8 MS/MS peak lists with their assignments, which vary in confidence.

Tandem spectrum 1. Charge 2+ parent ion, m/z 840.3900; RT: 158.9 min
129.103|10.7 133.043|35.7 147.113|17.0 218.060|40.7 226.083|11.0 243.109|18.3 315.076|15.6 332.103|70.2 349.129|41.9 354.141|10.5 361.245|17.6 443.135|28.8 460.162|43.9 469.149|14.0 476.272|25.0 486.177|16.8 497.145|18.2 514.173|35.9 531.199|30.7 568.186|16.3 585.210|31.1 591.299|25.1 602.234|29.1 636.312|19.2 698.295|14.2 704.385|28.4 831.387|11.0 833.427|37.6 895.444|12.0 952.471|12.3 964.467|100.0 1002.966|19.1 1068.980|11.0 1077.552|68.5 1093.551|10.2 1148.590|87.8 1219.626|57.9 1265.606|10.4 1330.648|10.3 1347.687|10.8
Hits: {"C[Carbamidomethyl]GNQAAIMELDDTLK picked at isotope +1": "90%"}
Chemical formula: C68H115N19O26S2
Matched intensity: 80%
Cleavages seen: 12 of 14
Peaks accounted for:
129.103|10.7[y1-H2O] 133.043|35.7[a1] 147.113|17.0[y1] 218.060|40.7[b2] 226.083|11.0[n/a] 243.109|18.3[int NQ] 315.076|15.6[b3-NH3] 332.103|70.2[b3] 349.129|41.9[n/a] 354.141|10.5[n/a] 361.245|17.6[y3] 443.135|28.8[b4-NH3] 460.162|43.9[b4] 469.149|14.0[n/a] 476.272|25.0[y4] 486.177|16.8[n/a] 497.145|18.2[n/a] 514.173|35.9[b5-NH3] 531.199|30.7[b5] 568.186|16.3[n/a] 585.210|31.1[b6-NH3] 591.299|25.1[y5] 602.234|29.1[b6] 636.312|19.2[n/a] 698.295|14.2[b7-NH3] 704.385|28.4[y6] 831.387|11.0[parent-NH3^2] 833.427|37.6[y7] 895.444|12.0[n/a] 952.471|12.3[n/a] 964.467|100.0[y8] 1002.966|19.1[n/a] 1068.980|11.0[n/a] 1077.552|68.5[y9] 1093.551|10.2[n/a] 1148.590|87.8[y10] 1219.626|57.9[y11] 1265.606|10.4[n/a] 1330.648|10.3[y12-NH3] 1347.687|10.8[y12]

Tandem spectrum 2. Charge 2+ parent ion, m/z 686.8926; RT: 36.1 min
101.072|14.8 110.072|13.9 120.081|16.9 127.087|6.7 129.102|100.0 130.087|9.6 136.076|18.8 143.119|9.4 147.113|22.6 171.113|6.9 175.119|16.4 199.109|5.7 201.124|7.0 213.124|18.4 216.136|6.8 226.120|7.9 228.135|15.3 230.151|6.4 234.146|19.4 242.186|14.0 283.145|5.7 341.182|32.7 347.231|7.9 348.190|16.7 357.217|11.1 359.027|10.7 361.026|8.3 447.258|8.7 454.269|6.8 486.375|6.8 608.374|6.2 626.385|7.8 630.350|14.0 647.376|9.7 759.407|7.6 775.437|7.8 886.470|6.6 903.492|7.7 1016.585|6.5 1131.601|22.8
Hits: {"LKDLQQSLVNSK": "99%"}
Chemical formula: C59H105N17O20
Error: -1.1 ppm
Matched intensity: 54%
Cleavages seen: 10 of 11
Peaks accounted for:
101.072|14.8[imm. Q] 110.072|13.9[n/a] 120.081|16.9[n/a] 127.087|6.7[n/a] 129.102|100.0[y1-H2O] 130.087|9.6[y1-NH3] 136.076|18.8[n/a] 143.119|9.4[n/a] 147.113|22.6[y1] 171.113|6.9[n/a] 175.119|16.4[n/a] 199.109|5.7[n/a] 201.124|7.0[n/a] 213.124|18.4[n/a] 216.136|6.8[y2-H2O] 226.120|7.9[n/a] 228.135|15.3[n/a] 230.151|6.4[n/a] 234.146|19.4[y2] 242.186|14.0[b2] 283.145|5.7[n/a] 341.182|32.7[n/a] 347.231|7.9[n/a] 348.190|16.7[y3] 357.217|11.1[b3] 359.027|10.7[n/a] 361.026|8.3[n/a] 447.258|8.7[y4] 454.269|6.8[n/a] 486.375|6.8[n/a] 608.374|6.2[n/a] 626.385|7.8[n/a] 630.350|14.0[y11^2] 647.376|9.7[y6] 759.407|7.6[n/a] 775.437|7.8[y7] 886.470|6.6[y8-NH3] 903.492|7.7[y8] 1016.585|6.5[y9] 1131.601|22.8[y10]

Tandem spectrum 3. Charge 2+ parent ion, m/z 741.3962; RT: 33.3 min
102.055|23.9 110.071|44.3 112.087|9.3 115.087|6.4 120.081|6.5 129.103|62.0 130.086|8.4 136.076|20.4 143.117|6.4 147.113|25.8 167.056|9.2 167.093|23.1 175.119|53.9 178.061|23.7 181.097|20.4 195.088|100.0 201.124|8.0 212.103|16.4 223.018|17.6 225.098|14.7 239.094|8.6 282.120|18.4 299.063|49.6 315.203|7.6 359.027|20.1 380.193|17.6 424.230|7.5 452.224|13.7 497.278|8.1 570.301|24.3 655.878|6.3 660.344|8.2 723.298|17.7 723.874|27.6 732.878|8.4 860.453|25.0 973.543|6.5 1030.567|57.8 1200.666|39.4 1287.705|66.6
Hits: {"GHSGLGLSLAGNKDR": "99%"}
Chemical formula: C61H104N22O21
Error: +2.2 ppm
Matched intensity: 54%
Cleavages seen: 7 of 14
Peaks accounted for:
102.055|23.9[n/a] 110.071|44.3[imm. H] 112.087|9.3[imm. R-NH3] 115.087|6.4[n/a] 120.081|6.5[n/a] 129.103|62.0[n/a] 130.086|8.4[n/a] 136.076|20.4[n/a] 143.117|6.4[n/a] 147.113|25.8[n/a] 167.056|9.2[n/a] 167.093|23.1[a2] 175.119|53.9[y1] 178.061|23.7[n/a] 181.097|20.4[n/a] 195.088|100.0[b2] 201.124|8.0[int LS] 212.103|16.4[n/a] 223.018|17.6[n/a] 225.098|14.7[int HS] 239.094|8.6[n/a] 282.120|18.4[b3] 299.063|49.6[n/a] 315.203|7.6[n/a] 359.027|20.1[n/a] 380.193|17.6[n/a] 424.230|7.5[a5] 452.224|13.7[b5] 497.278|8.1[n/a] 570.301|24.3[n/a] 655.878|6.3[n/a] 660.344|8.2[y6] 723.298|17.7[n/a] 723.874|27.6[n/a] 732.878|8.4[parent-NH3^2] 860.453|25.0[y8] 973.543|6.5[y9] 1030.567|57.8[y10] 1200.666|39.4[y12] 1287.705|66.6[y13]

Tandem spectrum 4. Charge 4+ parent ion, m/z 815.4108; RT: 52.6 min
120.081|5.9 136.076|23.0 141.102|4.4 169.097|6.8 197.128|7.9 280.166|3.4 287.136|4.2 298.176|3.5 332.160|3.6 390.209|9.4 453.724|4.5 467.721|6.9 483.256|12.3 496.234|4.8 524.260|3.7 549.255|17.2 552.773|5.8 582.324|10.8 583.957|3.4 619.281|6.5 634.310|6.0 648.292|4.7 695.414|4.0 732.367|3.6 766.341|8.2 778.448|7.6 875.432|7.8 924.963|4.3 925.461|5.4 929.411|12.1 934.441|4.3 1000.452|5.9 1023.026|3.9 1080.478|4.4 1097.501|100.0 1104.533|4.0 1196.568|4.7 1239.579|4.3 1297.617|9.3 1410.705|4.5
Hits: {"[Carbamyl]-MKEIAEAYLGKTVTNAVVTVPAYFNDSQR": "90%"}
Chemical formula: C144H228N38O46S
Error: -7.7 ppm
Matched intensity: 67%
Cleavages seen: 8 of 28
Peaks accounted for:
120.081|5.9[imm. F] 136.076|23.0[imm. Y] 141.102|4.4[int PA-CO] 169.097|6.8[int PA] 197.128|7.9[int VP] 280.166|3.4[int TVP-H2O] 287.136|4.2[int TNA] 298.176|3.5[int TVP] 332.160|3.6[int PAY] 390.209|9.4[y3] 453.724|4.5[n/a] 467.721|6.9[n/a] 483.256|12.3[n/a] 496.234|4.8[n/a] 524.260|3.7[n/a] 549.255|17.2[y9^2] 552.773|5.8[n/a] 582.324|10.8[n/a] 583.957|3.4[n/a] 619.281|6.5[y5] 634.310|6.0[n/a] 648.292|4.7[n/a] 695.414|4.0[n/a] 732.367|3.6[n/a] 766.341|8.2[y6] 778.448|7.6[n/a] 875.432|7.8[n/a] 924.963|4.3[n/a] 925.461|5.4[n/a] 929.411|12.1[y7] 934.441|4.3[n/a] 1000.452|5.9[y8] 1023.026|3.9[n/a] 1080.478|4.4[y9-NH3] 1097.501|100.0[y9] 1104.533|4.0[n/a] 1196.568|4.7[y10] 1239.579|4.3[n/a] 1297.617|9.3[y11] 1410.705|4.5[n/a]

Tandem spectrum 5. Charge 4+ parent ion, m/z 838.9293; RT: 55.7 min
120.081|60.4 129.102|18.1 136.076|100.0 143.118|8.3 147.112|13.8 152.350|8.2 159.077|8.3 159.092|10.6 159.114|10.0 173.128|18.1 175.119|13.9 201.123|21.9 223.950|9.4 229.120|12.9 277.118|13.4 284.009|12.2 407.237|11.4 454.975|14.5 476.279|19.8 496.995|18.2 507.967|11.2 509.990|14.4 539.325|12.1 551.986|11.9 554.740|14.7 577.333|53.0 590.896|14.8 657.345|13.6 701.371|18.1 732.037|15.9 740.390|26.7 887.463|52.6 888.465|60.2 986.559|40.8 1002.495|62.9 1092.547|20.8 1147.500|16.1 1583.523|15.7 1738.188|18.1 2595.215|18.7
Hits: {"AKRTLSSSTQASIEIDSLYEGIDFYTSITR": "60%"}
Peaks accounted for:
120.081|60.4[imm. F] 129.102|18.1[n/a] 136.076|100.0[imm. Y] 143.118|8.3[n/a] 147.112|13.8[n/a] 152.350|8.2[n/a] 159.077|8.3[int AS] 159.092|10.6[n/a] 159.114|10.0[n/a] 173.128|18.1[int LS-CO] 175.119|13.9[y1] 201.123|21.9[int LS] 223.950|9.4[n/a] 229.120|12.9[int ID] 277.118|13.4[n/a] 284.009|12.2[n/a] 407.237|11.4[b8-H2O^2] 454.975|14.5[n/a] 476.279|19.8[y4] 496.995|18.2[n/a] 507.967|11.2[n/a] 509.990|14.4[n/a] 539.325|12.1[n/a] 551.986|11.9[n/a] 554.740|14.7[n/a] 577.333|53.0[y5] 590.896|14.8[n/a] 657.345|13.6[n/a] 701.371|18.1[n/a] 732.037|15.9[n/a] 740.390|26.7[y6] 887.463|52.6[y7] 888.465|60.2[b17^2] 986.559|40.8[n/a] 1002.495|62.9[y8] 1092.547|20.8[n/a] 1147.500|16.1[n/a] 1583.523|15.7[n/a] 1738.188|18.1[n/a] 2595.215|18.7[n/a]

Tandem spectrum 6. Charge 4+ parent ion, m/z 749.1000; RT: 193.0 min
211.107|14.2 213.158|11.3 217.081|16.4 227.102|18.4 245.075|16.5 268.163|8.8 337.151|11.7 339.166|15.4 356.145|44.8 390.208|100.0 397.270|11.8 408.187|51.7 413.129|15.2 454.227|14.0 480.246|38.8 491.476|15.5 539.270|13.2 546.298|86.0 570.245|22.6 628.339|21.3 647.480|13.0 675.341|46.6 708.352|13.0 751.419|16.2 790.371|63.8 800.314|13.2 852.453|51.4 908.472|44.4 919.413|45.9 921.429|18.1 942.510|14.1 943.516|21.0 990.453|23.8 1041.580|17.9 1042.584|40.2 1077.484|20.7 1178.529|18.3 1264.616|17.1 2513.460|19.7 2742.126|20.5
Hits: {"VLDN[Deamidated]YLTSPLPEEVDETSAEDEGVSQR": "85%"}
Chemical formula: C126H197N31O53
Error: +1.2 ppm
Matched intensity: 45%
Cleavages seen: 9 of 26
Peaks accounted for:
211.107|14.2[n/a] 213.158|11.3[b2] 217.081|16.4[n/a] 227.102|18.4[n/a] 245.075|16.5[n/a] 268.163|8.8[n/a] 337.151|11.7[n/a] 339.166|15.4[n/a] 356.145|44.8[int PEE] 390.208|100.0[y3] 397.270|11.8[n/a] 408.187|51.7[n/a] 413.129|15.2[n/a] 454.227|14.0[n/a] 480.246|38.8[n/a] 491.476|15.5[n/a] 539.270|13.2[n/a] 546.298|86.0[y5] 570.245|22.6[int PEEVD] 628.339|21.3[n/a] 647.480|13.0[n/a] 675.341|46.6[y6] 708.352|13.0[n/a] 751.419|16.2[n/a] 790.371|63.8[y7] 800.314|13.2[n/a] 852.453|51.4[n/a] 908.472|44.4[n/a] 919.413|45.9[y8] 921.429|18.1[n/a] 942.510|14.1[n/a] 943.516|21.0[n/a] 990.453|23.8[y9] 1041.580|17.9[n/a] 1042.584|40.2[n/a] 1077.484|20.7[y10] 1178.529|18.3[y11] 1264.616|17.1[n/a] 2513.460|19.7[n/a] 2742.126|20.5[n/a]

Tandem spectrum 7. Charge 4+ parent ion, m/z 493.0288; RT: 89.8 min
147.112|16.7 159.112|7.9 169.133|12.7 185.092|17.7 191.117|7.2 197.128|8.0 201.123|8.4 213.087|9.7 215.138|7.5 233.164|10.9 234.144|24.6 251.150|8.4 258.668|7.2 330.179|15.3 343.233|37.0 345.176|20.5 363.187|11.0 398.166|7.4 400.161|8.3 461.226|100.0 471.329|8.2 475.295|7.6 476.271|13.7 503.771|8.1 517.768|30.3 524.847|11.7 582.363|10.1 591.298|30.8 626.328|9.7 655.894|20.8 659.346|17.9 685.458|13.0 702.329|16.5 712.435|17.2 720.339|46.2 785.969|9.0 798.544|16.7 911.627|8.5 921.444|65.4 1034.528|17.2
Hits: {"DPNAFLFDHLLTLKPVK picked at isotope +1": "90%"}
Chemical formula: C94H146N22O24
Matched intensity: 30%
Cleavages seen: 12 of 16
Peaks accounted for:
147.112|16.7[y1] 159.112|7.9[n/a] 169.133|12.7[n/a] 185.092|17.7[a2] 191.117|7.2[n/a] 197.128|8.0[n/a] 201.123|8.4[n/a] 213.087|9.7[b2] 215.138|7.5[n/a] 233.164|10.9[n/a] 234.144|24.6[n/a] 251.150|8.4[n/a] 258.668|7.2[n/a] 330.179|15.3[n/a] 343.233|37.0[y3] 345.176|20.5[n/a] 363.187|11.0[n/a] 398.166|7.4[b4] 400.161|8.3[int FDH] 461.226|100.0[n/a] 471.329|8.2[y4] 475.295|7.6[y12^3] 476.271|13.7[n/a] 503.771|8.1[n/a] 517.768|30.3[n/a] 524.847|11.7[y9^2] 582.363|10.1[y10^2] 591.298|30.8[n/a] 626.328|9.7[n/a] 655.894|20.8[y11^2] 659.346|17.9[n/a] 685.458|13.0[y6] 702.329|16.5[n/a] 712.435|17.2[y12^2] 720.339|46.2[n/a] 785.969|9.0[y13^2] 798.544|16.7[y7] 911.627|8.5[y8] 921.444|65.4[n/a] 1034.528|17.2[n/a]

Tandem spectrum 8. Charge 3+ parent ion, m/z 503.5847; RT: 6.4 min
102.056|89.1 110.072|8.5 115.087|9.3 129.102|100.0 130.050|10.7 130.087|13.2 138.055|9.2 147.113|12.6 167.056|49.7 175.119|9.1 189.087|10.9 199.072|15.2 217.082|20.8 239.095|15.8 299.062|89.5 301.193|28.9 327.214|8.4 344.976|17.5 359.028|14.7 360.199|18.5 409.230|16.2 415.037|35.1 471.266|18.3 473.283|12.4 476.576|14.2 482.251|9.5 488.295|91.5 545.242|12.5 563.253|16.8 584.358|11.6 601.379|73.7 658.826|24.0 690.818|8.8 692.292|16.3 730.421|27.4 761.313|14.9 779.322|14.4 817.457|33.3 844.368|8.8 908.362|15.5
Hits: {"KAM[Oxidation]DTESELGRQK": "99%"}
Chemical formula: C60H105N19O24S
Error: +1.5 ppm
Matched intensity: 69%
Cleavages seen: 7 of 12
Peaks accounted for:
102.056|89.1[imm. E] 110.072|8.5[n/a] 115.087|9.3[n/a] 129.102|100.0[y1-H2O] 130.050|10.7[n/a] 130.087|13.2[y1-NH3] 138.055|9.2[n/a] 147.113|12.6[y1] 167.056|49.7[n/a] 175.119|9.1[n/a] 189.087|10.9[int DT-CO] 199.072|15.2[int DT-H2O] 217.082|20.8[int DT] 239.095|15.8[n/a] 299.062|89.5[n/a] 301.193|28.9[y5^2] 327.214|8.4[int LGR] 344.976|17.5[n/a] 359.028|14.7[n/a] 360.199|18.5[n/a] 409.230|16.2[y7^2] 415.037|35.1[n/a] 471.266|18.3[y4-NH3] 473.283|12.4[n/a] 476.576|14.2[n/a] 482.251|9.5[parent-CH4SO^3] 488.295|91.5[y4] 545.242|12.5[b5-H2O] 563.253|16.8[b5] 584.358|11.6[y5-NH3] 601.379|73.7[y5] 658.826|24.0[y12-CH4SO^2] 690.818|8.8[y12^2] 692.292|16.3[b6] 730.421|27.4[y6] 761.313|14.9[b7-H2O] 779.322|14.4[b7] 817.457|33.3[y7] 844.368|8.8[b8-CH4SO] 908.362|15.5[b8]

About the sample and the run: Derived from Homo sapiens. The protein sample was treated with trypsin for digestion. MS/MS fragmentation: HCD.